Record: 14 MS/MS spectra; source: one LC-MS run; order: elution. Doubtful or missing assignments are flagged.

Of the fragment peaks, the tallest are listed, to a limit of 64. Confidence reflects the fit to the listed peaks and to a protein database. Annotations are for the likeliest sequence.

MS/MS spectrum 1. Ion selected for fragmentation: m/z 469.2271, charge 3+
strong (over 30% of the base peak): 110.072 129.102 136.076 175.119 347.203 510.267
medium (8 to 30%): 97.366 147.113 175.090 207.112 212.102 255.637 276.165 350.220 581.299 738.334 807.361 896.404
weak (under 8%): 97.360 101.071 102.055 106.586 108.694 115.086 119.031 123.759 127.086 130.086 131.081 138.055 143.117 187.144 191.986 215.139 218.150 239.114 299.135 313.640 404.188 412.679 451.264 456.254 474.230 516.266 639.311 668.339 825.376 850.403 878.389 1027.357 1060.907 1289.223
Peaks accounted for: nothing assigned
Likeliest peptide: not identified

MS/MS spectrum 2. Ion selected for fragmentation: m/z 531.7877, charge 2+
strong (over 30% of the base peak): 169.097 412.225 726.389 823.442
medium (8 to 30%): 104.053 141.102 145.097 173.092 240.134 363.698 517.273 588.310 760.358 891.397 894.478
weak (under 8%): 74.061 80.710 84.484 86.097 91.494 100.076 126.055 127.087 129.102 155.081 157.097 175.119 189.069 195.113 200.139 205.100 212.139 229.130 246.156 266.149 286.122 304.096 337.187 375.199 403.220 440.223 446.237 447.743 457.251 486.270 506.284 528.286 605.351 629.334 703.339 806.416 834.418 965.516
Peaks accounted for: 175.119 [y1 +R], 246.156 [y2 +A], 457.251 [y4 +PN], 528.286 [y5 +A], 629.334 [y6 +T], 726.389 [y7 +P], 363.698 [y7++], 823.442 [y8 +P], 412.225 [y8++], 894.478 [y9 +A], 447.743 [y9++], 965.516 [y10 +A], 169.097 [b2 +PA], 240.134 [b3 +A], 337.187 [b4 +P], 229.130 [y2-NH3], 440.223 [y4-NH3], 806.416 [y8-NH3], 403.220 [y8-H2O++], 517.273 [b6-H2O], 588.310 [b7-H2O], 141.102 [a2], 212.139 [a3], 195.113 [internal PP], 266.149 [internal APP], 74.061 [imm(T)]
Likeliest peptide: PAAPPTAPNAR
Confidence: 0.90
Calculated mass: 1061.5618 Da
Another precursor seems to contribute: ATMGDAAAEAR [z=2] - 173.092 [b2], 375.199 [y3], 446.237 [y4], 703.339 [y7], 760.358 [y8], 891.397 [y9]

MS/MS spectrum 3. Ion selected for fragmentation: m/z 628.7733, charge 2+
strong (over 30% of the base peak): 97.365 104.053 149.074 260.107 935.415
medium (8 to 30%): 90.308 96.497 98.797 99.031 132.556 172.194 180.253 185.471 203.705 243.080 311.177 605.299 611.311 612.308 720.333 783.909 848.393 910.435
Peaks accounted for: nothing assigned
Likeliest peptide: not identified

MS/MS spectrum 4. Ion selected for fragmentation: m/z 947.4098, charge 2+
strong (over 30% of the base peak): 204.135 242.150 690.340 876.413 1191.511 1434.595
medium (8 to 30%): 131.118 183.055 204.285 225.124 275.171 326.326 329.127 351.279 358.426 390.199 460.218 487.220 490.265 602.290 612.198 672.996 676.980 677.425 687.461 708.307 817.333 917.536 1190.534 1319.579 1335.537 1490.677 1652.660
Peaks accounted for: 1434.595 [y11], 460.218 [b5]
Likeliest peptide: GFPGTWM[+15.9949]TESESMVYR
Confidence: 0.20
Not ruled out: GFPGTWMTESESM[+15.9949]VYR (prob. 0.10)
The peaks do not settle the modification site.

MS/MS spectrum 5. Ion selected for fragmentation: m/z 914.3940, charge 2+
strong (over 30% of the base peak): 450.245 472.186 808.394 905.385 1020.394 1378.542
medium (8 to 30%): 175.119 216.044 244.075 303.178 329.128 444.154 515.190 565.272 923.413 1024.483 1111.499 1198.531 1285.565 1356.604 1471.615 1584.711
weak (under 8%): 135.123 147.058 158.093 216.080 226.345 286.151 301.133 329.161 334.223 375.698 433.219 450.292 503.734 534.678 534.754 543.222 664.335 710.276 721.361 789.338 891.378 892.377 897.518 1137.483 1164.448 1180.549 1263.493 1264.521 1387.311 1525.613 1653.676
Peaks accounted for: nothing assigned
Likeliest peptide: no reliable match

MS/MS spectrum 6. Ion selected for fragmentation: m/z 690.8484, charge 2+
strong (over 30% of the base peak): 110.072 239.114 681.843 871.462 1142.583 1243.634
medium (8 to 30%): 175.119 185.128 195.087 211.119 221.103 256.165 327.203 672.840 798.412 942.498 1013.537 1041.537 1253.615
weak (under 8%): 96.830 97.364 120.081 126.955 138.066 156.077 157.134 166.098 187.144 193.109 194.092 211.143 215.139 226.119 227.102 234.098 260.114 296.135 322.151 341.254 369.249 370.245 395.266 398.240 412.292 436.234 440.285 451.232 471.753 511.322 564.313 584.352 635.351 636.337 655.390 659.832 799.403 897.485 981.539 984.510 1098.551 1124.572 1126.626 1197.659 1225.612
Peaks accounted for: nothing assigned
Likeliest peptide: not identified

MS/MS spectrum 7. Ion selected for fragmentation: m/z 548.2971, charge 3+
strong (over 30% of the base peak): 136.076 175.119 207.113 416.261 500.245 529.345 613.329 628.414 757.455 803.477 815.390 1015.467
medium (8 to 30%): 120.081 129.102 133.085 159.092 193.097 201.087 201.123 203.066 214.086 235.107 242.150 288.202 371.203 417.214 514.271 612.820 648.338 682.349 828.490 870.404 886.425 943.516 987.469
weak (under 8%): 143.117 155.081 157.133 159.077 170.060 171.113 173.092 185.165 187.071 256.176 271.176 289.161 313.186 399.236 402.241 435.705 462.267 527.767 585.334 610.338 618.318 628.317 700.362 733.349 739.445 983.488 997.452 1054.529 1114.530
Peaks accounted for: nothing assigned
Likeliest peptide: no peptide assigned

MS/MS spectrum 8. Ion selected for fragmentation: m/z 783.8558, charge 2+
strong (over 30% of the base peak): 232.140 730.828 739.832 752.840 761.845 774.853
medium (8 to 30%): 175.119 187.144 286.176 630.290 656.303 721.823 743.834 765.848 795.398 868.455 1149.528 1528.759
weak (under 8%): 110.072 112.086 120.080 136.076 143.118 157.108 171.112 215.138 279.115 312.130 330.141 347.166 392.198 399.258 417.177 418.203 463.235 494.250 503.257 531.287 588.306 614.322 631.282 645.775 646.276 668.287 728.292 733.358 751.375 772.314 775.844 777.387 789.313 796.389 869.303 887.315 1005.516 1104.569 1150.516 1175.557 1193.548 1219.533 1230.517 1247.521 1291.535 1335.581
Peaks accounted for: nothing assigned
Likeliest peptide: no confident match

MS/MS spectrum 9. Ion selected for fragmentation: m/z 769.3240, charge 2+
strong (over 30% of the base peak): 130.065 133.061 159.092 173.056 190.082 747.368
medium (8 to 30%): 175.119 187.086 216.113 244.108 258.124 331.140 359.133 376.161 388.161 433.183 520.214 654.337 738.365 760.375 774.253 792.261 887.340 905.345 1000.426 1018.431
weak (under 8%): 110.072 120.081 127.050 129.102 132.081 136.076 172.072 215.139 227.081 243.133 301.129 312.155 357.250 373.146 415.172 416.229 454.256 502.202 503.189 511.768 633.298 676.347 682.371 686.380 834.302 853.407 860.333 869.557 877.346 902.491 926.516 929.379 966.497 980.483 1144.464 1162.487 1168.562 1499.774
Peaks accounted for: nothing assigned
Likeliest peptide: unknown

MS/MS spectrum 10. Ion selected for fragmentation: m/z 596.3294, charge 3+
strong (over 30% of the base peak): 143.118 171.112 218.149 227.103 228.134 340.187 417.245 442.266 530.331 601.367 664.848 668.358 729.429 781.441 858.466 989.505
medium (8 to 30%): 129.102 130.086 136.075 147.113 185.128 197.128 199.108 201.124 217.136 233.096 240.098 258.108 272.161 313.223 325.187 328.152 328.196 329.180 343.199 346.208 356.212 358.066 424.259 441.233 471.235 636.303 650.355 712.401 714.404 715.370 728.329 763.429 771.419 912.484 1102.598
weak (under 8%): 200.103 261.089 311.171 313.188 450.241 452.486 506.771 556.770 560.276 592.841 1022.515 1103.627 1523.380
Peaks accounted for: nothing assigned
Likeliest peptide: none found

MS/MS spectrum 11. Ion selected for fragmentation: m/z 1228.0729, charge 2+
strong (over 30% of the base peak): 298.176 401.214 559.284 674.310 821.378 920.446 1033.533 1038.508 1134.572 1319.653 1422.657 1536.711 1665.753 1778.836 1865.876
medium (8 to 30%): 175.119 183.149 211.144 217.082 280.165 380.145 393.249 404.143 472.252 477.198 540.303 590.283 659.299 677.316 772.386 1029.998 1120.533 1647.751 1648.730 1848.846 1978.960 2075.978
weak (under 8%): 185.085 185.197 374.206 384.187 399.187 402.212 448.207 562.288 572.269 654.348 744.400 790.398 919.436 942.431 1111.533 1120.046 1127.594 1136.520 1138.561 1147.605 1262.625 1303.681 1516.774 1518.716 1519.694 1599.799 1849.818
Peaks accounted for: nothing assigned
Likeliest peptide: unidentified

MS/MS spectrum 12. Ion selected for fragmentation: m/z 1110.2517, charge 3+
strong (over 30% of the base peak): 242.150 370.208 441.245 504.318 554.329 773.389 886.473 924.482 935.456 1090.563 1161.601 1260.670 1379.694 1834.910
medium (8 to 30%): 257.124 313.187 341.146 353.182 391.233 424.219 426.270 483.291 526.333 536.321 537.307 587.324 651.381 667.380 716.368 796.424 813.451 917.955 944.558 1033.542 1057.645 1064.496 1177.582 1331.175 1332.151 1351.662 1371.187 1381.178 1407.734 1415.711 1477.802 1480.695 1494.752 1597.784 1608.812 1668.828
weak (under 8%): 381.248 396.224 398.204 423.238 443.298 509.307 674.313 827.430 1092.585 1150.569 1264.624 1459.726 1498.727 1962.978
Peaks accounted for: nothing assigned
Likeliest peptide: unassigned

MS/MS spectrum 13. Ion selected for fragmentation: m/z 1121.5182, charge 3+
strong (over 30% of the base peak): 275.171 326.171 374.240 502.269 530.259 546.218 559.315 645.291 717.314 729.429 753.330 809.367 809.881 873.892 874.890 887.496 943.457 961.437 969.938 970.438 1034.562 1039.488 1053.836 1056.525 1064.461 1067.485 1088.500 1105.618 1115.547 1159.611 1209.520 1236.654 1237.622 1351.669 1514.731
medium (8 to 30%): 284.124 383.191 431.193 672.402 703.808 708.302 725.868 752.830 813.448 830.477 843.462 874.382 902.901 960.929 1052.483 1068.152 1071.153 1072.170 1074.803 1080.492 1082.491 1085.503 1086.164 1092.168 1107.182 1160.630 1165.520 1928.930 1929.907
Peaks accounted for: nothing assigned
Likeliest peptide: not identified

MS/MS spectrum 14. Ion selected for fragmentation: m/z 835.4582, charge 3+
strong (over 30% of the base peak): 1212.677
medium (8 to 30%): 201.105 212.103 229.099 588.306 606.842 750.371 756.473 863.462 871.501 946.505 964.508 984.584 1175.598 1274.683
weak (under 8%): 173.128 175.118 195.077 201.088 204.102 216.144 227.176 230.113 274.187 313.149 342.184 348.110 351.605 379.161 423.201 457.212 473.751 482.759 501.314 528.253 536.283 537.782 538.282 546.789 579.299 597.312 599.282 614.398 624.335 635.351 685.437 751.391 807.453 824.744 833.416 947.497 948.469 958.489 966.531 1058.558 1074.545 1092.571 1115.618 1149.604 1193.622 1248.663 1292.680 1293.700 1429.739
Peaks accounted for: nothing assigned
Likeliest peptide: unidentified

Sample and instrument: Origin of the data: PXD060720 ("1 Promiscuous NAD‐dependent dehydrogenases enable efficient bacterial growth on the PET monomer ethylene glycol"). Biological source: Paracoccus denitrificans SD1. The sample: material: cells. Proteins were subjected to digestion with trypsin. The peptide ions were fragmented by HCD; the mass spectrometer was Orbitrap Exploris 480.